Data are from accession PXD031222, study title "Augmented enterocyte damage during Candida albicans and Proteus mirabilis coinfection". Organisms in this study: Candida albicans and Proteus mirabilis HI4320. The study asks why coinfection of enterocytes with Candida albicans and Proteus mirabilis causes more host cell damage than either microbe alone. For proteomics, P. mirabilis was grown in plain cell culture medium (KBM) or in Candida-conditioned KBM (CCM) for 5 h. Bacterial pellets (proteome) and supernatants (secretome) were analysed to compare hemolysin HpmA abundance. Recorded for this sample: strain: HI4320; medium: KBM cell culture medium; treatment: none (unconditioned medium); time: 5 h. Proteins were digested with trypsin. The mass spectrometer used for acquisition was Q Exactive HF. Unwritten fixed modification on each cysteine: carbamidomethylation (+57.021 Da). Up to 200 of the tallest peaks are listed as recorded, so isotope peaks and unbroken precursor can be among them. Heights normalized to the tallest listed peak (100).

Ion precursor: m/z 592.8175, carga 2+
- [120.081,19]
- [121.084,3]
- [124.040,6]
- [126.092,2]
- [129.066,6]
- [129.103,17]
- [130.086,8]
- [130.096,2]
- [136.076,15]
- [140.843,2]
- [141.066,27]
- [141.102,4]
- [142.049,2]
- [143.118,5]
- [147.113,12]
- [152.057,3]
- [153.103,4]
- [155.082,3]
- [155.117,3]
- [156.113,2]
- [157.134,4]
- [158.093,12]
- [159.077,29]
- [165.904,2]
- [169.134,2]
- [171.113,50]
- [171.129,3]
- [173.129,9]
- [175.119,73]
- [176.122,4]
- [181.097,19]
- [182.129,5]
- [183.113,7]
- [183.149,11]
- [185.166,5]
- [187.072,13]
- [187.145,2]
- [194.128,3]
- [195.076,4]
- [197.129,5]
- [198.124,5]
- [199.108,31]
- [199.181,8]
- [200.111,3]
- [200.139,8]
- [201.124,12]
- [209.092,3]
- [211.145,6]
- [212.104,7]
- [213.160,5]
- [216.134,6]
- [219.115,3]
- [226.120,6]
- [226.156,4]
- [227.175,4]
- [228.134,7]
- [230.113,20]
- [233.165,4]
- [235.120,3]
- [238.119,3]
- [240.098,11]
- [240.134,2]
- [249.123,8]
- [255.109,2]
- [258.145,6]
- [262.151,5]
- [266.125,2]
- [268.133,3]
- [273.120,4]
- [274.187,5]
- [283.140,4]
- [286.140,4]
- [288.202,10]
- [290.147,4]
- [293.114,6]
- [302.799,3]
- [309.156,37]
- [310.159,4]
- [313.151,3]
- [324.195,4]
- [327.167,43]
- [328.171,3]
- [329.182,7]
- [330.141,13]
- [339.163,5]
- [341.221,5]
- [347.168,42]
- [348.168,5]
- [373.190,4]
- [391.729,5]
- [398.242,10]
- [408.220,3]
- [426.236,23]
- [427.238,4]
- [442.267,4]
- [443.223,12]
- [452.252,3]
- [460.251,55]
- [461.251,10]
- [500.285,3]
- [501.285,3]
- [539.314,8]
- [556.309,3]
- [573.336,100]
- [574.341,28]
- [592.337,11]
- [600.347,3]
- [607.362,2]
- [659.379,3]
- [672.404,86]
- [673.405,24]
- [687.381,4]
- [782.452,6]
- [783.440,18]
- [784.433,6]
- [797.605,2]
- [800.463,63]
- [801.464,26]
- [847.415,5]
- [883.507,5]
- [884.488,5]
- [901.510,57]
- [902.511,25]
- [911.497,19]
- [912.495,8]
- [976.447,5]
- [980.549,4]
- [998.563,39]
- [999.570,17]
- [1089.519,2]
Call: GEPTQVIIGDR
Reliability: 0.99
Alternative assignments: none
Modified residues: none; Chemical formula: C50H85N15O18; Calculated mass: 1183.6197 Da; Precursor mass error: +0.6 ppm; Share of listed intensity explained: 72%; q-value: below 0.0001; Protein's organism: Proteus mirabilis
Ions assigned: IG-CO internal at 143.118; y1-NH3 at 158.093; a2 at 159.077; IG internal at 171.113; y1 at 175.119; y1 M+1 at 176.122; PT-H2O internal at 181.097; VI-CO internal at 185.166; b2 at 187.072; PT internal at 199.108; II-CO internal at 199.181; PT internal M+1 at 200.111; QV-CO internal at 200.139; TQ-H2O internal at 212.104; VI internal at 213.160; II internal at 227.175; QV internal at 228.134; TQ internal at 230.113; y2-NH3 at 273.120; IGD internal at 286.140; y2 at 290.147; PTQ-H2O internal at 309.156; PTQ-H2O internal M+1 at 310.159; PTQ internal at 327.167; PTQ internal M+1 at 328.171; TQV internal at 329.182; y3-NH3 at 330.141; QVI internal at 341.221; y3 at 347.168; y3 M+1 at 348.168; y7-H2O++ at 391.729; PTQV internal at 426.236; PTQV internal M+1 at 427.238; TQVI internal at 442.267; y4-NH3 at 443.223; y4 at 460.251; y4 M+1 at 461.251; y5-NH3 at 556.309; y5 at 573.336; y5 M+1 at 574.341; y6 at 672.404; y6 M+1 at 673.405; y7-H2O at 782.452; y7-NH3 at 783.440; y7 at 800.463; y7 M+1 at 801.464; y8-H2O at 883.507; y8-NH3 at 884.488; y8 at 901.510; y8 M+1 at 902.511; y9-H2O at 980.549; y9 at 998.563; y9 M+1 at 999.570